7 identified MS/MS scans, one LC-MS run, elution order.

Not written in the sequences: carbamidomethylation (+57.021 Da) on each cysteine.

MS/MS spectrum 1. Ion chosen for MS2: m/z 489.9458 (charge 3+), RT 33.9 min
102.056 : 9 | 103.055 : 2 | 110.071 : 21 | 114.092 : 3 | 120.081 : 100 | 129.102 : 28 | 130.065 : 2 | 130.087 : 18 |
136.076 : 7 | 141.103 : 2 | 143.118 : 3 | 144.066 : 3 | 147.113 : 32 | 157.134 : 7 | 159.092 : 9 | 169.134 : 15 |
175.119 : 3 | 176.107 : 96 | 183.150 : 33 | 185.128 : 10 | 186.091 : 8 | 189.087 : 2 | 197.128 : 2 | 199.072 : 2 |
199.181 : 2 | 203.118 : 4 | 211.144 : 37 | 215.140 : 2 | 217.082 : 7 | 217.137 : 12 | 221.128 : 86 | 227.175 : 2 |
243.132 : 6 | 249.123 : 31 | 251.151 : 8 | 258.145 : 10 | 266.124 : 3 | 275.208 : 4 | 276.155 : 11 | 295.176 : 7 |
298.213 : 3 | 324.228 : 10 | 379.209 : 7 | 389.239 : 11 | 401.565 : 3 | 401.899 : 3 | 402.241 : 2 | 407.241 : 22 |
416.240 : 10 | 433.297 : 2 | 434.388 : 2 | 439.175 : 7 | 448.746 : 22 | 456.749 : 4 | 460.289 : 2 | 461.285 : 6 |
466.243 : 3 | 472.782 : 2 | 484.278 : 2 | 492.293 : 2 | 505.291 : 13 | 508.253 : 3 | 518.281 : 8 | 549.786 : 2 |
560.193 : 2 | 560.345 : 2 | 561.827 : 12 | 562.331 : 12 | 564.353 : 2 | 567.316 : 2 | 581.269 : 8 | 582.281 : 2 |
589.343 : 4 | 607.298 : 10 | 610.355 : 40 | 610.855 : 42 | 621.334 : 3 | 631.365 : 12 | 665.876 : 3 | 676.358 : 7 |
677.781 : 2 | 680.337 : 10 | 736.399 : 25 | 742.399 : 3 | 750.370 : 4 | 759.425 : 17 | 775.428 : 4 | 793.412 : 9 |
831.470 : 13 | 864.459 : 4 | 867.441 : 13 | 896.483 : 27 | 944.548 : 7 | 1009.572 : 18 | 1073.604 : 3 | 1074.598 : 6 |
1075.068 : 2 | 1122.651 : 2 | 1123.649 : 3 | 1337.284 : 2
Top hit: FTPLLHQIELEK (near certain)
Bond coverage: 10 of 11
Protein's organism: Homo sapiens
Peak labels:
  102.056 imm(E)
  110.071 imm(H)
  120.081 imm(F)
  129.102 y(1)-H2O
  130.087 y(1)-NH3
  147.113 y(1)
  183.150 internal PL-CO
  199.181 internal LL-CO
  211.144 internal PL
  215.140 internal IE-CO
  221.128 a(2)
  227.175 internal LL
  243.132 internal IE
  249.123 b(2)
  251.151 internal LH
  258.145 y(2)-H2O
  266.124 internal HQ
  276.155 y(2)
  324.228 internal PLL
  379.209 internal LHQ
  389.239 y(3)
  407.241 y(10)+++
  448.746 y(7)++
  461.285 internal PLLH
  484.278 internal QIEL
  492.293 internal LLHQ
  505.291 y(8)++
  508.253 internal HQIE
  518.281 y(4)
  561.827 y(9)++
  562.331 y(9)++ isotope
  589.343 internal PLLHQ
  610.355 y(10)++
  610.855 y(10)++ isotope
  631.365 y(5)
  742.399 y(6)-NH3
  759.425 y(6)
  896.483 y(7)
  1009.572 y(8)
  1122.651 y(9)

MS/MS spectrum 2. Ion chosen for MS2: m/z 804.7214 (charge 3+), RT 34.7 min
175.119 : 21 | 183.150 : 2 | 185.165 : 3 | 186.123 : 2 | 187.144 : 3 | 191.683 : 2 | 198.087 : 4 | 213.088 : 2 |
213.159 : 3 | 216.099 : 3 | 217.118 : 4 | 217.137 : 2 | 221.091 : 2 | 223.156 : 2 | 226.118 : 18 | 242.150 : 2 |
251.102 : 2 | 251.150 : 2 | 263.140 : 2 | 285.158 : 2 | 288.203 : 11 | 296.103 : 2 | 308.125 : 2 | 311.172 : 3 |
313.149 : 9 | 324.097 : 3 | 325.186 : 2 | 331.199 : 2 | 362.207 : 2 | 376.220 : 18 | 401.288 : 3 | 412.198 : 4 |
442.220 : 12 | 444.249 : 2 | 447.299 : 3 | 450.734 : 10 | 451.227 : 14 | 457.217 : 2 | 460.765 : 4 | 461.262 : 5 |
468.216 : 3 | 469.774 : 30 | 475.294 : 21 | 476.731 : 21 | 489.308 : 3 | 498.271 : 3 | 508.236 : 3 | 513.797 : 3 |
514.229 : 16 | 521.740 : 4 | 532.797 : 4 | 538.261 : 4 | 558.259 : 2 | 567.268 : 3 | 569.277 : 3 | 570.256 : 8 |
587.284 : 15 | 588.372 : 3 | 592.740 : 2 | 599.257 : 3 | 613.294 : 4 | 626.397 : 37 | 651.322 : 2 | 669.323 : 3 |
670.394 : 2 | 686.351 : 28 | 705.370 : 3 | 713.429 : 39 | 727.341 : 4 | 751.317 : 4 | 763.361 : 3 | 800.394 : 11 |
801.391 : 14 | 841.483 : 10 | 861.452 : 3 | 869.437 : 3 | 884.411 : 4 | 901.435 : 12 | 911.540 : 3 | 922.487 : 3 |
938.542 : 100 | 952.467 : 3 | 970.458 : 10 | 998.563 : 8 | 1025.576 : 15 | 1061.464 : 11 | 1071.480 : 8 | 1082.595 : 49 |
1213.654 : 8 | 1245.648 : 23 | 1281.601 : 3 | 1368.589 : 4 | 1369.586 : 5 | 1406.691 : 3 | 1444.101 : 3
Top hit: [+42.0106]-M[+15.9949]AGIFDVNTCYGSPQSPQLIR (very likely)
Bond coverage: 10 of 20
Protein's organism: Homo sapiens
Peak labels:
  175.119 y(1)
  198.087 internal NT-H2O
  216.099 internal NT
  221.091 internal YG
  226.118 internal PQ
  242.150 internal QL
  288.203 y(2)
  308.125 internal YGS
  313.149 internal SPQ
  401.288 y(3)
  460.765 y(8)-H2O++
  461.262 y(8)-NH3++
  469.774 y(8)++
  532.797 y(10)-H2O++
  538.261 internal PQSPQ
  626.397 y(5)
  713.429 y(6)
  841.483 y(7)
  938.542 y(8)
  1025.576 y(9)
  1082.595 y(10)
  1245.648 y(11)

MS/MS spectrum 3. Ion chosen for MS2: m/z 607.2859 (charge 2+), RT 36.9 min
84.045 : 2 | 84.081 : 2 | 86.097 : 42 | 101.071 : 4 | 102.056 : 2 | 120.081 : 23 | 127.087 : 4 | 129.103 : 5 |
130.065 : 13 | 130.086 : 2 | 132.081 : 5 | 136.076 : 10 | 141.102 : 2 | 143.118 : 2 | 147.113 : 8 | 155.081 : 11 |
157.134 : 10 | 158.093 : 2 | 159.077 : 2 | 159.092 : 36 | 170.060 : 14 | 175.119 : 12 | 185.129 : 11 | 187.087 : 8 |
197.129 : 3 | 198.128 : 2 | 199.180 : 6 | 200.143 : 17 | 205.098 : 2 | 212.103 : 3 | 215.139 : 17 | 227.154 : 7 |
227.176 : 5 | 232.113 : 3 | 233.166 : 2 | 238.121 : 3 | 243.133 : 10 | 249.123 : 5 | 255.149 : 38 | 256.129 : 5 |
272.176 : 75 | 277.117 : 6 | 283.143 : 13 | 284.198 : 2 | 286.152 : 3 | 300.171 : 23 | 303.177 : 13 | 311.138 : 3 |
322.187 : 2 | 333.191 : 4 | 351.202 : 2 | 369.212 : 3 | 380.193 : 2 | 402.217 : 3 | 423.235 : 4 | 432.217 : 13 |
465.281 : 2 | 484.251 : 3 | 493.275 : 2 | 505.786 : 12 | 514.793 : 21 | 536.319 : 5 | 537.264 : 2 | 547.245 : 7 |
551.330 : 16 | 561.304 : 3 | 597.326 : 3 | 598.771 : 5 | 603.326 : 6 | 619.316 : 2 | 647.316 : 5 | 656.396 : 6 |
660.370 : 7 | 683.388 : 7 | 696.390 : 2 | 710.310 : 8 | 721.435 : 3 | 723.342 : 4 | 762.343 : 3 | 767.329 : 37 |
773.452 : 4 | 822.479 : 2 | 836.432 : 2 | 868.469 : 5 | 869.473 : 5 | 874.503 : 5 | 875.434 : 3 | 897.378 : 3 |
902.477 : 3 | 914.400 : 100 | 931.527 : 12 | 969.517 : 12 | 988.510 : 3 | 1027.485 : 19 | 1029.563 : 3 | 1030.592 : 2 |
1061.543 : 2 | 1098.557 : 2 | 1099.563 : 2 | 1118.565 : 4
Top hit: WLFGYDEQR (near certain)
Bond coverage: 8 of 8
Protein's organism: Homo sapiens
Peak labels:
  84.045 imm(E-H2O)
  86.097 imm(L/I)
  101.071 imm(Q)
  102.056 imm(E)
  120.081 imm(F)
  136.076 imm(Y)
  158.093 y(1)-NH3
  159.092 imm(W)
  175.119 y(1)
  205.098 internal FG
  272.176 a(2)
  286.152 y(2)-NH3
  300.171 b(2)
  303.177 y(2)
  432.217 y(3)
  547.245 y(4)
  598.771 parent-NH3++
  710.310 y(5)
  767.329 y(6)
  897.378 y(7)-NH3
  914.400 y(7)
  1027.485 y(8)

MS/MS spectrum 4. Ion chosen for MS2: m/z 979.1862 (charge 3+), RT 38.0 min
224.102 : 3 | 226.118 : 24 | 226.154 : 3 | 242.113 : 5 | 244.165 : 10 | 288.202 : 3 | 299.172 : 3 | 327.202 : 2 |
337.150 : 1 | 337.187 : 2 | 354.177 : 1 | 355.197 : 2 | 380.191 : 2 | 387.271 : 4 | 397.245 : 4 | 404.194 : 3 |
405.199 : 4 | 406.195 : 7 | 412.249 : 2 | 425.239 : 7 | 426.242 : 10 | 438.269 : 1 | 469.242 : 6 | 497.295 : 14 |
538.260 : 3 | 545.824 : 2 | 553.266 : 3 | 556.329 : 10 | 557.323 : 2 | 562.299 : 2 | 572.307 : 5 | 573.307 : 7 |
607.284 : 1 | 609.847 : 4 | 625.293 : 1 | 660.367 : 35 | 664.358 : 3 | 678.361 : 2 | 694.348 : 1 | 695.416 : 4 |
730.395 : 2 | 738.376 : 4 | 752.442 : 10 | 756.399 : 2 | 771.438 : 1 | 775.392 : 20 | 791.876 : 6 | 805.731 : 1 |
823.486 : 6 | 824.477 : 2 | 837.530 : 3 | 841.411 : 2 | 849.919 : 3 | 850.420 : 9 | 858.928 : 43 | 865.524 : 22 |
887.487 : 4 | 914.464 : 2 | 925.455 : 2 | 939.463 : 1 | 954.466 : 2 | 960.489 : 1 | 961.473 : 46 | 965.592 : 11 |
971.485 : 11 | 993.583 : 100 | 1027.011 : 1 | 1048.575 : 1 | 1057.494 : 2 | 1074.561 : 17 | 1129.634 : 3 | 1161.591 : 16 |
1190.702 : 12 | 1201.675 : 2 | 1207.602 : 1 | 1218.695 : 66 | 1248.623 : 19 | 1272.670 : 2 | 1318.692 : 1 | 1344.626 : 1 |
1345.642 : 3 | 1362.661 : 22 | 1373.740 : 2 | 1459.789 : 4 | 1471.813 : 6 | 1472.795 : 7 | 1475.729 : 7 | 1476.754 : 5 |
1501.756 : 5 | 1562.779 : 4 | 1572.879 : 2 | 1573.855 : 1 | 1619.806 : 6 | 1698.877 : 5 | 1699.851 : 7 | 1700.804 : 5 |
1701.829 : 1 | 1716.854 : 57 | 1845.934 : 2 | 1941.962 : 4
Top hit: AVQTRPVLQPQPGSLNSSIWDGSEVLR at M+1 (very likely)
Bond coverage: 18 of 26
Protein's organism: Homo sapiens
Peak labels:
  224.102 internal PGS-H2O
  226.118 internal QP
  242.113 internal PGS
  288.202 y(2)
  299.172 b(3)
  354.177 internal QPQ
  355.197 internal PGSL
  380.191 internal PQPG
  387.271 y(3)
  438.269 internal PVLQ
  469.242 internal PGSLN
  497.295 b(9)++
  545.824 b(10)++
  609.847 b(11)++
  660.367 y(6)
  730.395 b(14)++
  738.376 y(13)++
  752.442 b(7)
  775.392 y(7)
  837.530 a(8)
  849.919 y(16)-H2O++
  850.420 y(16)-NH3++
  858.928 y(16)++
  865.524 b(8)
  887.487 b(17)++
  961.473 y(8)
  965.592 a(9)
  971.485 y(18)++
  993.583 b(9)
  1027.011 y(19)-NH3++
  1074.561 y(9)
  1161.591 y(10)
  1190.702 a(11)
  1201.675 b(11)-NH3
  1218.695 b(11)
  1248.623 y(11)
  1318.692 y(24)++
  1345.642 y(12)-NH3
  1362.661 y(12)
  1459.789 b(14)
  1562.779 y(14)
  1572.879 b(15)
  1619.806 y(15)
  1716.854 y(16)
  1941.962 y(18)

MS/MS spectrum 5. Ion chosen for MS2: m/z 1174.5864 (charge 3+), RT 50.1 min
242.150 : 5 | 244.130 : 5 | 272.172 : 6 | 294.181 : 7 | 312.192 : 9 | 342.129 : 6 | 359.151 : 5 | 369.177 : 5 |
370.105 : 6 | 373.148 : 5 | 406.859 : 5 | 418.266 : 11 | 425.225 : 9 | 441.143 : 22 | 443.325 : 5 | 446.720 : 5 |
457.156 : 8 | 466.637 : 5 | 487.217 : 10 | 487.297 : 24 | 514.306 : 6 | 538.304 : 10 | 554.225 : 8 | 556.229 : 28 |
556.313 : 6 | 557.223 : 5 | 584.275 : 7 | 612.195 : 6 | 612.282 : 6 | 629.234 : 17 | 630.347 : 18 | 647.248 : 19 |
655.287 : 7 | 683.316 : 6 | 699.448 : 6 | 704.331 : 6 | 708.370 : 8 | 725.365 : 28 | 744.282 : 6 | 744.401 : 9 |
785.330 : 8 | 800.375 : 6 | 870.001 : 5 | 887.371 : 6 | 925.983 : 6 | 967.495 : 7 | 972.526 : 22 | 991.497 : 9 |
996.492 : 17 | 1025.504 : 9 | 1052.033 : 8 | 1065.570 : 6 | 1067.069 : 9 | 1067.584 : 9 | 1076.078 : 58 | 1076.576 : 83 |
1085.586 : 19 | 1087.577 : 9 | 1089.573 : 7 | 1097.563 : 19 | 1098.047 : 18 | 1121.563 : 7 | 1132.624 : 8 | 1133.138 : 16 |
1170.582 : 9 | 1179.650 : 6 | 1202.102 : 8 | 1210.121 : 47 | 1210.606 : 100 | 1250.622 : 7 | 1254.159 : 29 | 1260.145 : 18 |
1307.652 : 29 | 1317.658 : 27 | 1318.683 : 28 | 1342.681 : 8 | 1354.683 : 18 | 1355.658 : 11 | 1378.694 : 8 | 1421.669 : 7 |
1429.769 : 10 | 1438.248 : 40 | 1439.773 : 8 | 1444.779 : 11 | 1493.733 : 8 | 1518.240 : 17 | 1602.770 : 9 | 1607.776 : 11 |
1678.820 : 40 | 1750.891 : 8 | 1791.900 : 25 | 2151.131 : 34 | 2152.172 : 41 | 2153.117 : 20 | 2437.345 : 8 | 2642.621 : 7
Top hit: AATDQCPAAEGWIPGFVLGHTSAVIVENPDGTLK (very likely)
Bond coverage: 12 of 33
Protein's organism: Homo sapiens
Peak labels:
  244.130 b(3)
  359.151 b(4)
  369.177 internal PAAE
  418.266 y(4)
  487.217 b(5)
  514.306 internal PGFVL
  612.282 internal PAAEGW
  629.234 b(6)-H2O
  630.347 y(6)
  647.248 b(6)
  744.401 y(7)
  1067.069 y(21)-H2O++
  1067.584 y(10)-H2O
  1076.078 y(21)++
  1076.576 y(21)++ isotope
  1085.586 y(10)
  1132.624 y(22)++
  1254.159 y(24)++
  1318.683 y(25)++
  1438.248 y(28)++
  1518.240 y(29)++
  2151.131 y(21)

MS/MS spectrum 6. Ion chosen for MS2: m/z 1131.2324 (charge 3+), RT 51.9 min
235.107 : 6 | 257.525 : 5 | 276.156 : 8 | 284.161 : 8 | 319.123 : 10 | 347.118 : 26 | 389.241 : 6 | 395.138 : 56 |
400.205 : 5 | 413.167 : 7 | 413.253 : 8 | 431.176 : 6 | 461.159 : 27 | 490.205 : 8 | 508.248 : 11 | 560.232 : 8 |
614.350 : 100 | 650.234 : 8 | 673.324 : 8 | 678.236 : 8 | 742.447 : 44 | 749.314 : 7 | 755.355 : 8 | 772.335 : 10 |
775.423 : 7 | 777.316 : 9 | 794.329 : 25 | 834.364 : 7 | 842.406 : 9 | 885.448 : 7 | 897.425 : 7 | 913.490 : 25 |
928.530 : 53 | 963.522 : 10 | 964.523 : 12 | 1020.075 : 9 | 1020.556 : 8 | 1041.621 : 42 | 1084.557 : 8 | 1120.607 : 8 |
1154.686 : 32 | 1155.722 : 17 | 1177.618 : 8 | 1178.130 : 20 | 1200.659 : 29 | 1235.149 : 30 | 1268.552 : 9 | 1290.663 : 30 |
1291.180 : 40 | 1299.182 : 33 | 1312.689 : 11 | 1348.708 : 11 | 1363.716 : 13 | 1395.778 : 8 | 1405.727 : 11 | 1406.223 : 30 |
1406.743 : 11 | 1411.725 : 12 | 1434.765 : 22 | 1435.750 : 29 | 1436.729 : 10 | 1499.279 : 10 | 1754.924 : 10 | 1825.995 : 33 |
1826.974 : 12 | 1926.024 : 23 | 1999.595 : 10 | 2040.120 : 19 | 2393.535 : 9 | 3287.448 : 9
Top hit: SFCWNVQDDSLLTGGEDAQLLLWKPGAIEK at M+1 (very likely)
Bond coverage: 16 of 29
Protein's organism: Homo sapiens
Peak labels:
  235.107 b(2)
  276.156 y(2)
  319.123 internal CW-CO
  347.118 internal CW
  389.241 y(3)
  395.138 b(3)
  413.253 internal LLW
  431.176 internal DDSL
  461.159 internal CWN
  560.232 internal CWNV
  614.350 y(6)
  678.236 b(5)-NH3
  742.447 y(7)
  777.316 b(6)-NH3
  794.329 b(6)
  928.530 y(8)
  963.522 y(18)++
  1020.075 y(19)++
  1041.621 y(9)
  1154.686 y(10)
  1177.618 y(22)++
  1235.149 y(23)++
  1290.663 y(24)-NH3++
  1299.182 y(24)++
  1348.708 y(25)++
  1405.727 y(26)++
  1406.223 y(26)++ isotope
  1926.024 y(18)

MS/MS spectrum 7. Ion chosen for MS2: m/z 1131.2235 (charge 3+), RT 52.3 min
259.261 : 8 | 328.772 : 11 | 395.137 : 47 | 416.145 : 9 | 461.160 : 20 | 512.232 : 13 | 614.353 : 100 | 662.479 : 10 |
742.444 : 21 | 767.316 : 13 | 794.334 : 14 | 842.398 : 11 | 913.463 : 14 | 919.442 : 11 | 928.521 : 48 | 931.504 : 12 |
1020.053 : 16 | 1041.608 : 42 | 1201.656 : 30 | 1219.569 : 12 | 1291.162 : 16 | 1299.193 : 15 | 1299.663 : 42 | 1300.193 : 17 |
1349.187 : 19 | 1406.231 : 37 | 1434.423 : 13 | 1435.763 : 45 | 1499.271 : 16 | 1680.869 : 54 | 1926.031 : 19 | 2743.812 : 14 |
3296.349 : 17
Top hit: SFCWNVQ[+0.9840]DDSLLTGGEDAQLLLWKPGAIEK (very likely)
Bond coverage: 10 of 29
Protein's organism: Homo sapiens
Peak labels:
  395.137 b(3)
  461.160 internal CWN
  614.353 y(6)
  742.444 y(7)
  794.334 b(6)
  928.521 y(8)
  1020.053 y(19)++
  1041.608 y(9)
  1291.162 y(24)-NH3++
  1299.663 y(24)++
  1349.187 y(25)++
  1406.231 y(26)++
  1499.271 y(27)++
  1926.031 y(18)

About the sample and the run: Species sampled: Homo sapiens. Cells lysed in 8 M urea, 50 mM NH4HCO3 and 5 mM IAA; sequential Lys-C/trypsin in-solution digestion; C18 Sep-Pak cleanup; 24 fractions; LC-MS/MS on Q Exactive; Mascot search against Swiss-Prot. Sample details: run type: fraction series; strain: MHCC97H; material: cells; health: hepatocellular carcinoma; method: Q Exactive, data-dependent LC-MS/MS; fraction: fraction 12. The peptide ions were fragmented by HCD.